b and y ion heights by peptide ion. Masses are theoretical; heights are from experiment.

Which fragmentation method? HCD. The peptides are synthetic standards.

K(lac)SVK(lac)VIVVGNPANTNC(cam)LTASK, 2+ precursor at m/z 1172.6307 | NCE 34
```
x = 1347.6321 RelativeIntensity = 0.144 annotation = y13
x = 898.5608 RelativeIntensity = 0.057 annotation = b7
x = 799.4924 RelativeIntensity = 0.142 annotation = b6
x = 686.4083 RelativeIntensity = 0.292 annotation = b5
x = 587.3399 RelativeIntensity = 0.527 annotation = b4
x = 519.3137 RelativeIntensity = 0.083 annotation = y5
x = 406.2296 RelativeIntensity = 0.129 annotation = y4
x = 387.2238 RelativeIntensity = 1.000 annotation = b3
x = 305.1819 RelativeIntensity = 0.098 annotation = y3
x = 288.1554 RelativeIntensity = 0.267 annotation = b2
x = 234.1448 RelativeIntensity = 0.112 annotation = y2
x = 147.1128 RelativeIntensity = 0.053 annotation = y1
```

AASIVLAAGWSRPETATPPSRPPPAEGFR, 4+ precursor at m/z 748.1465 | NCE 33
```
x = 1183.6582 RelativeIntensity = 0.021 annotation = b12
x = 949.8348 RelativeIntensity = 0.205 annotation = y27^3
x = 920.8242 RelativeIntensity = 0.107 annotation = y26^3
x = 903.9603 RelativeIntensity = 0.224 annotation = y17^2
x = 883.1295 RelativeIntensity = 0.809 annotation = y25^3
x = 870.4468 RelativeIntensity = 0.207 annotation = y8
x = 850.1067 RelativeIntensity = 1.000 annotation = y24^3
x = 812.4120 RelativeIntensity = 0.901 annotation = y23^3
x = 791.4229 RelativeIntensity = 0.058 annotation = b16^2
x = 790.9126 RelativeIntensity = 0.074 annotation = y15^2
x = 788.7330 RelativeIntensity = 0.567 annotation = y22^3
x = 773.3940 RelativeIntensity = 0.023 annotation = y7
x = 765.0540 RelativeIntensity = 0.508 annotation = y21^3
x = 746.0468 RelativeIntensity = 0.133 annotation = y20^3
x = 705.3804 RelativeIntensity = 0.100 annotation = b14^2
x = 684.0203 RelativeIntensity = 0.056 annotation = y19^3
x = 655.0096 RelativeIntensity = 0.061 annotation = y18^3
x = 654.3464 RelativeIntensity = 0.086 annotation = y12^2
x = 626.3872 RelativeIntensity = 0.019 annotation = b7
x = 555.3501 RelativeIntensity = 0.026 annotation = b6
x = 442.2660 RelativeIntensity = 0.079 annotation = b5
x = 379.2088 RelativeIntensity = 0.110 annotation = y3
x = 343.1976 RelativeIntensity = 0.116 annotation = b4
x = 230.1135 RelativeIntensity = 0.164 annotation = b3
x = 175.1190 RelativeIntensity = 0.095 annotation = y1
x = 143.0815 RelativeIntensity = 0.122 annotation = b2
```

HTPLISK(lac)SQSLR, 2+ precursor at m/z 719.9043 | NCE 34
```
x = 1301.7423 RelativeIntensity = 0.088 annotation = y11
x = 1200.6947 RelativeIntensity = 1.000 annotation = y10
x = 1103.6418 RelativeIntensity = 0.052 annotation = y9
x = 990.5579 RelativeIntensity = 0.122 annotation = y8
x = 877.4738 RelativeIntensity = 0.159 annotation = y7
x = 790.4418 RelativeIntensity = 0.044 annotation = y6
x = 651.3748 RelativeIntensity = 0.016 annotation = y11^2
x = 600.8510 RelativeIntensity = 0.029 annotation = y10^2
x = 590.3256 RelativeIntensity = 0.030 annotation = y5
x = 425.2451 RelativeIntensity = 0.448 annotation = b7^2
x = 375.2350 RelativeIntensity = 0.016 annotation = y3
x = 288.2030 RelativeIntensity = 0.020 annotation = y2
x = 239.1139 RelativeIntensity = 0.491 annotation = b2
x = 175.1190 RelativeIntensity = 0.090 annotation = y1
```

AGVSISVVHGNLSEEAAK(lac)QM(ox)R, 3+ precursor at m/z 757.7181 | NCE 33
```
x = 1657.7963 RelativeIntensity = 0.041 annotation = y14
x = 1621.8180 RelativeIntensity = 0.100 annotation = b17
x = 1558.7278 RelativeIntensity = 0.292 annotation = y13
x = 1550.7809 RelativeIntensity = 0.064 annotation = b16
x = 1479.7438 RelativeIntensity = 0.155 annotation = b15
x = 1421.6689 RelativeIntensity = 0.584 annotation = y12
x = 1364.6475 RelativeIntensity = 0.149 annotation = y11
x = 1350.7012 RelativeIntensity = 0.140 annotation = b14
x = 1250.6045 RelativeIntensity = 0.157 annotation = y10
x = 1221.6586 RelativeIntensity = 0.107 annotation = b13
x = 1137.5205 RelativeIntensity = 0.578 annotation = y9
x = 1134.6266 RelativeIntensity = 0.257 annotation = b12
x = 1100.5549 RelativeIntensity = 0.072 annotation = y20^2
x = 1050.4884 RelativeIntensity = 0.356 annotation = y8
x = 1022.5100 RelativeIntensity = 0.894 annotation = y18^2
x = 1021.5425 RelativeIntensity = 0.312 annotation = b11
x = 978.9940 RelativeIntensity = 0.318 annotation = y17^2
x = 922.4520 RelativeIntensity = 0.955 annotation = y16^2
x = 921.4459 RelativeIntensity = 0.525 annotation = y7
x = 907.4996 RelativeIntensity = 0.324 annotation = b10
x = 878.9360 RelativeIntensity = 0.167 annotation = y15^2
x = 850.4781 RelativeIntensity = 0.131 annotation = b9
x = 829.4017 RelativeIntensity = 0.251 annotation = y14^2
x = 792.4033 RelativeIntensity = 0.896 annotation = y6
x = 779.8676 RelativeIntensity = 0.791 annotation = y13^2
x = 740.3755 RelativeIntensity = 0.059 annotation = b15^2
x = 721.3661 RelativeIntensity = 1.000 annotation = y5
x = 675.8542 RelativeIntensity = 0.037 annotation = b14^2
x = 650.3290 RelativeIntensity = 0.704 annotation = y4
x = 611.3329 RelativeIntensity = 0.035 annotation = b13^2
x = 567.8170 RelativeIntensity = 0.058 annotation = b12^2
x = 450.2129 RelativeIntensity = 0.820 annotation = y3
x = 428.2504 RelativeIntensity = 0.088 annotation = b5
x = 396.7053 RelativeIntensity = 0.091 annotation = y6^2
x = 361.1867 RelativeIntensity = 0.146 annotation = y5^2
x = 325.6682 RelativeIntensity = 0.156 annotation = y4^2
x = 322.1544 RelativeIntensity = 0.241 annotation = y2
x = 315.1663 RelativeIntensity = 0.514 annotation = b4
x = 228.1343 RelativeIntensity = 0.526 annotation = b3
x = 175.1190 RelativeIntensity = 0.362 annotation = y1
x = 129.0659 RelativeIntensity = 0.167 annotation = b2
```

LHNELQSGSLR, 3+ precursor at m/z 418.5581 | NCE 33
```
x = 647.3471 RelativeIntensity = 0.165 annotation = y6
x = 607.3198 RelativeIntensity = 0.168 annotation = b5
x = 519.2885 RelativeIntensity = 1.000 annotation = y5
x = 502.2620 RelativeIntensity = 0.039 annotation = y9^2
x = 494.2358 RelativeIntensity = 0.795 annotation = b4
x = 432.2565 RelativeIntensity = 0.480 annotation = y4
x = 375.2350 RelativeIntensity = 0.225 annotation = y3
x = 365.1932 RelativeIntensity = 0.286 annotation = b3
x = 288.2030 RelativeIntensity = 0.081 annotation = y2
x = 251.1503 RelativeIntensity = 0.740 annotation = b2
x = 175.1190 RelativeIntensity = 0.351 annotation = y1
```

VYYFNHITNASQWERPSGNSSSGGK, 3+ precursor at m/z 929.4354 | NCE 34
```
x = 1962.9264 RelativeIntensity = 0.071 annotation = y19
x = 1849.8423 RelativeIntensity = 0.140 annotation = y18
x = 1748.7947 RelativeIntensity = 0.073 annotation = y17
x = 1563.7146 RelativeIntensity = 0.133 annotation = y15
x = 1476.6826 RelativeIntensity = 0.087 annotation = y14
x = 1348.6240 RelativeIntensity = 0.205 annotation = y13
x = 1262.5836 RelativeIntensity = 0.075 annotation = y23^2
x = 1181.0520 RelativeIntensity = 0.060 annotation = y22^2
x = 1162.5447 RelativeIntensity = 0.136 annotation = y12
x = 1107.5178 RelativeIntensity = 0.141 annotation = y21^2
x = 1050.4963 RelativeIntensity = 0.271 annotation = y20^2
x = 1033.5021 RelativeIntensity = 0.191 annotation = y11
x = 981.9669 RelativeIntensity = 0.449 annotation = y19^2
x = 937.4567 RelativeIntensity = 0.159 annotation = b7
x = 925.4248 RelativeIntensity = 0.588 annotation = y18^2
x = 877.4021 RelativeIntensity = 0.411 annotation = b14^2
x = 877.4010 RelativeIntensity = 0.411 annotation = y10
x = 874.9009 RelativeIntensity = 0.139 annotation = y17^2
x = 824.3726 RelativeIntensity = 0.364 annotation = b6
x = 817.8795 RelativeIntensity = 0.101 annotation = y16^2
x = 782.3610 RelativeIntensity = 0.176 annotation = y15^2
x = 780.3483 RelativeIntensity = 0.062 annotation = y9
x = 693.3162 RelativeIntensity = 0.126 annotation = y8
x = 674.8157 RelativeIntensity = 0.082 annotation = y13^2
x = 636.2947 RelativeIntensity = 0.060 annotation = y7
x = 612.2958 RelativeIntensity = 0.061 annotation = b10^2
x = 522.2518 RelativeIntensity = 0.122 annotation = y6
x = 517.2547 RelativeIntensity = 0.051 annotation = y11^2
x = 435.2198 RelativeIntensity = 0.118 annotation = y5
x = 426.2024 RelativeIntensity = 0.324 annotation = b3
x = 348.1878 RelativeIntensity = 0.348 annotation = y4
x = 263.1390 RelativeIntensity = 1.000 annotation = b2
x = 261.1557 RelativeIntensity = 0.445 annotation = y3
x = 204.1343 RelativeIntensity = 0.422 annotation = y2
x = 147.1128 RelativeIntensity = 0.394 annotation = y1
```

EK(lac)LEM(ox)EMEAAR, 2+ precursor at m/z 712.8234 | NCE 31
```
x = 1095.4810 RelativeIntensity = 0.279 annotation = y9
x = 982.3969 RelativeIntensity = 0.384 annotation = y8
x = 979.4111 RelativeIntensity = 0.009 annotation = b7
x = 853.3542 RelativeIntensity = 0.196 annotation = y7
x = 848.3706 RelativeIntensity = 0.112 annotation = b6
x = 706.3188 RelativeIntensity = 0.242 annotation = y6
x = 648.3021 RelativeIntensity = 0.097 annotation = y10^2
x = 590.2490 RelativeIntensity = 0.076 annotation = b9^2
x = 577.2762 RelativeIntensity = 0.202 annotation = y5
x = 572.2926 RelativeIntensity = 0.029 annotation = b4
x = 548.2441 RelativeIntensity = 0.075 annotation = y9^2
x = 491.7021 RelativeIntensity = 0.009 annotation = y8^2
x = 446.2358 RelativeIntensity = 0.308 annotation = y4
x = 443.2500 RelativeIntensity = 0.051 annotation = b3
x = 427.1808 RelativeIntensity = 0.063 annotation = y7^2
x = 424.6889 RelativeIntensity = 0.028 annotation = b6^2
x = 330.1660 RelativeIntensity = 0.402 annotation = b2
x = 317.1932 RelativeIntensity = 0.294 annotation = y3
x = 246.1561 RelativeIntensity = 0.176 annotation = y2
x = 175.1190 RelativeIntensity = 1.000 annotation = y1
```

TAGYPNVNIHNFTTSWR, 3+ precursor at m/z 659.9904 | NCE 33
```
x = 1585.7870 RelativeIntensity = 0.031 annotation = y13
x = 1488.7343 RelativeIntensity = 0.060 annotation = y12
x = 1374.6913 RelativeIntensity = 0.101 annotation = y11
x = 1275.6229 RelativeIntensity = 0.404 annotation = y10
x = 1161.5800 RelativeIntensity = 0.251 annotation = y9
x = 1048.4958 RelativeIntensity = 0.974 annotation = y8
x = 938.9581 RelativeIntensity = 0.014 annotation = y16^2
x = 911.4370 RelativeIntensity = 0.605 annotation = y7
x = 903.4395 RelativeIntensity = 0.078 annotation = y15^2
x = 874.9288 RelativeIntensity = 0.051 annotation = y14^2
x = 797.3940 RelativeIntensity = 0.193 annotation = y6
x = 793.3972 RelativeIntensity = 1.000 annotation = y13^2
x = 765.8704 RelativeIntensity = 0.034 annotation = b14^2
x = 744.8707 RelativeIntensity = 0.183 annotation = y12^2
x = 687.8493 RelativeIntensity = 0.155 annotation = y11^2
x = 650.3256 RelativeIntensity = 0.213 annotation = y5
x = 638.3151 RelativeIntensity = 0.091 annotation = y10^2
x = 581.2936 RelativeIntensity = 0.035 annotation = y9^2
x = 549.2780 RelativeIntensity = 0.102 annotation = y4
x = 524.7516 RelativeIntensity = 0.129 annotation = y8^2
x = 448.2303 RelativeIntensity = 0.071 annotation = y3
x = 393.1768 RelativeIntensity = 0.045 annotation = b4
x = 361.1983 RelativeIntensity = 0.048 annotation = y2
x = 230.1135 RelativeIntensity = 0.870 annotation = b3
x = 175.1190 RelativeIntensity = 0.224 annotation = y1
x = 173.0921 RelativeIntensity = 0.714 annotation = b2
```

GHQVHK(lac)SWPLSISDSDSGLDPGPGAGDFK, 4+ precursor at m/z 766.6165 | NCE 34
```
x = 1442.7539 RelativeIntensity = 0.033 annotation = b12
x = 1329.6698 RelativeIntensity = 0.029 annotation = b11
x = 1242.6378 RelativeIntensity = 0.076 annotation = b10
x = 1217.5797 RelativeIntensity = 0.014 annotation = y13
x = 1130.5476 RelativeIntensity = 0.036 annotation = y12
x = 1129.5537 RelativeIntensity = 0.010 annotation = b9
x = 1110.0219 RelativeIntensity = 0.015 annotation = b20^2
x = 1073.5262 RelativeIntensity = 0.020 annotation = y11
x = 1032.5010 RelativeIntensity = 0.285 annotation = b8
x = 1016.4789 RelativeIntensity = 0.047 annotation = y21^2
x = 995.9663 RelativeIntensity = 0.048 annotation = b18^2
x = 967.9525 RelativeIntensity = 0.012 annotation = y20^2
x = 967.4556 RelativeIntensity = 0.025 annotation = b17^2
x = 960.4421 RelativeIntensity = 0.148 annotation = y10
x = 923.9396 RelativeIntensity = 0.019 annotation = b16^2
x = 866.4261 RelativeIntensity = 0.015 annotation = b15^2
x = 846.4217 RelativeIntensity = 0.512 annotation = b7
x = 845.4152 RelativeIntensity = 1.000 annotation = y9
x = 822.9101 RelativeIntensity = 0.023 annotation = b14^2
x = 765.3966 RelativeIntensity = 0.034 annotation = b13^2
x = 759.3896 RelativeIntensity = 0.112 annotation = b6
x = 748.3624 RelativeIntensity = 0.297 annotation = y8
x = 721.8806 RelativeIntensity = 0.020 annotation = b12^2
x = 691.3409 RelativeIntensity = 0.315 annotation = y7
x = 665.3386 RelativeIntensity = 0.146 annotation = b11^2
x = 621.8226 RelativeIntensity = 0.079 annotation = b10^2
x = 594.2882 RelativeIntensity = 0.079 annotation = y6
x = 565.7775 RelativeIntensity = 0.035 annotation = y12^2
x = 565.2805 RelativeIntensity = 0.082 annotation = b9^2
x = 559.2736 RelativeIntensity = 0.057 annotation = b5
x = 537.2667 RelativeIntensity = 0.047 annotation = y5
x = 516.7542 RelativeIntensity = 0.083 annotation = b8^2
x = 510.6002 RelativeIntensity = 0.008 annotation = b13^3
x = 480.7247 RelativeIntensity = 0.033 annotation = y10^2
x = 466.2296 RelativeIntensity = 0.086 annotation = y4
x = 423.7145 RelativeIntensity = 0.158 annotation = b7^2
x = 423.2112 RelativeIntensity = 0.306 annotation = y9^2
x = 422.2146 RelativeIntensity = 0.048 annotation = b4
x = 409.2082 RelativeIntensity = 0.018 annotation = y3
x = 380.1985 RelativeIntensity = 0.045 annotation = b6^2
x = 377.1894 RelativeIntensity = 0.007 annotation = b9^3
x = 374.6848 RelativeIntensity = 0.014 annotation = y8^2
x = 346.1741 RelativeIntensity = 0.112 annotation = y7^2
x = 323.1462 RelativeIntensity = 0.052 annotation = b3
x = 294.1812 RelativeIntensity = 0.219 annotation = y2
x = 195.0876 RelativeIntensity = 0.072 annotation = b2
x = 147.1128 RelativeIntensity = 0.054 annotation = y1
```

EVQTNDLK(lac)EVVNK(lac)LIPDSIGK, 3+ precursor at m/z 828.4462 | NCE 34
```
x = 1641.8330 RelativeIntensity = 0.009 annotation = b13
x = 1483.8367 RelativeIntensity = 0.009 annotation = y13
x = 1441.7169 RelativeIntensity = 0.012 annotation = b12
x = 1354.7941 RelativeIntensity = 0.010 annotation = y12
x = 1327.6740 RelativeIntensity = 0.016 annotation = b11
x = 1255.7256 RelativeIntensity = 0.052 annotation = y11
x = 1228.6056 RelativeIntensity = 0.044 annotation = b10
x = 1156.6572 RelativeIntensity = 0.133 annotation = y10
x = 1129.5371 RelativeIntensity = 0.072 annotation = b9
x = 1042.6143 RelativeIntensity = 0.075 annotation = y9
x = 1000.4946 RelativeIntensity = 0.057 annotation = b8
x = 842.4982 RelativeIntensity = 0.199 annotation = y8
x = 842.4800 RelativeIntensity = 0.199 annotation = y14^2
x = 800.3785 RelativeIntensity = 0.046 annotation = b7
x = 729.4141 RelativeIntensity = 0.281 annotation = y7
x = 687.2944 RelativeIntensity = 0.034 annotation = b6
x = 616.3301 RelativeIntensity = 1.000 annotation = y6
x = 572.2675 RelativeIntensity = 0.025 annotation = b5
x = 565.2722 RelativeIntensity = 0.010 annotation = b9^2
x = 521.8108 RelativeIntensity = 0.009 annotation = y9^2
x = 519.2773 RelativeIntensity = 0.033 annotation = y5
x = 500.7509 RelativeIntensity = 0.015 annotation = b8^2
x = 458.2245 RelativeIntensity = 0.018 annotation = b4
x = 404.2504 RelativeIntensity = 0.123 annotation = y4
x = 357.1768 RelativeIntensity = 0.051 annotation = b3
x = 317.2183 RelativeIntensity = 0.047 annotation = y3
x = 308.6687 RelativeIntensity = 0.011 annotation = y6^2
x = 229.1183 RelativeIntensity = 0.054 annotation = b2
x = 204.1343 RelativeIntensity = 0.113 annotation = y2
x = 147.1128 RelativeIntensity = 0.027 annotation = y1
```